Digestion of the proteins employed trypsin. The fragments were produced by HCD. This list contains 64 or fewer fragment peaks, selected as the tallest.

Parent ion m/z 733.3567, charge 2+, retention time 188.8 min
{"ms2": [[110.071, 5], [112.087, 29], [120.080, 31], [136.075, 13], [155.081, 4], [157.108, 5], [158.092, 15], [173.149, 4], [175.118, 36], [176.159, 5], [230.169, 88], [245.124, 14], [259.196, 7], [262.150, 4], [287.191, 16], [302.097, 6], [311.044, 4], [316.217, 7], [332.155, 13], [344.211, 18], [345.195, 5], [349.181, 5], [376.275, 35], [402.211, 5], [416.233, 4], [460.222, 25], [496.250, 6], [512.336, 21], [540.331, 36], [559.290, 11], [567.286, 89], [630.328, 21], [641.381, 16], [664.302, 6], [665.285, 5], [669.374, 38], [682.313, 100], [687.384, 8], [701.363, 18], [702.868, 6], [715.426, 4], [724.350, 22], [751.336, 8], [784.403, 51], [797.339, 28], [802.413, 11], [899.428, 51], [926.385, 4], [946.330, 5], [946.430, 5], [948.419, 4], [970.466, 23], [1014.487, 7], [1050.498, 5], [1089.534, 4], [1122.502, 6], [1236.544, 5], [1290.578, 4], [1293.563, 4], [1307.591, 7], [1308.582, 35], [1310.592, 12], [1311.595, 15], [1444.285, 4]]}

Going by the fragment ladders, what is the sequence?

For the precursor at m/z 733.3567 in charge state 2+, the neutral mass is 1464.699 Da.

y series from the C-terminal end, starting value H2O + H+ (19.018):
y1 175.118: +156.100 = R
y2 262.150: +87.032 = S
y3 349.181: +87.031 = S
y4 496.250: +147.069 = F
y5 567.286: +71.036 = A
y6 682.313: +115.027 = D
y7 797.339: +115.026 = D
y8 926.385: +129.046 = E
y10 1122.502: +196.117 = tentatively P + V, order unknown
End of the y ladder to MH+: 343.20 = perhaps N, or G + G, after taking off the terminal +229.16

b ladder, read from the N-terminal end, beginning with a proton (1.007):
b1 287.191: +286.184 = G with the terminal +229.16
b2 344.211: +57.020 = G
b4 540.331: +196.120 = tentatively P + V, order unknown
b5 669.374: +129.043 = E
b6 784.403: +115.029 = D
b7 899.428: +115.025 = D
b8 970.466: +71.038 = A

Combined: (tmt)-GG[gap 196.120]EDDAFSSR. These steps give only the mass of each gap.

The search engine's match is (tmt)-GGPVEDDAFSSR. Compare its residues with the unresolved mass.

PV accounts for the 196.120 gap (calc. 196.121).
The whole peptide comes to 1464.705 Da, against 1464.699 measured.

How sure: confident, 99%
Assigned peaks:
682.31 → y6
567.29 → y5
230.17 → whole tag
899.43 → b7
784.40 → b6
669.37 → b5
175.12 → y1
540.33 → b4
120.08 → imm(F)
112.09 → imm(R-17)
797.34 → y7
970.47 → b8
724.35 → precursor-18^2+
512.34 → a4
344.21 → b2
287.19 → b1
641.38 → a5
158.09 → y1-17
245.12 → y2-17
332.16 → y3-17
316.22 → a2
259.20 → a1
496.25 → y4
1122.50 → y10
664.30 → y6-18
302.10 → DDA internal
665.29 → y6-17
349.18 → y3
157.11 → y1-18
155.08 → GP internal
926.39 → y8
262.15 → y2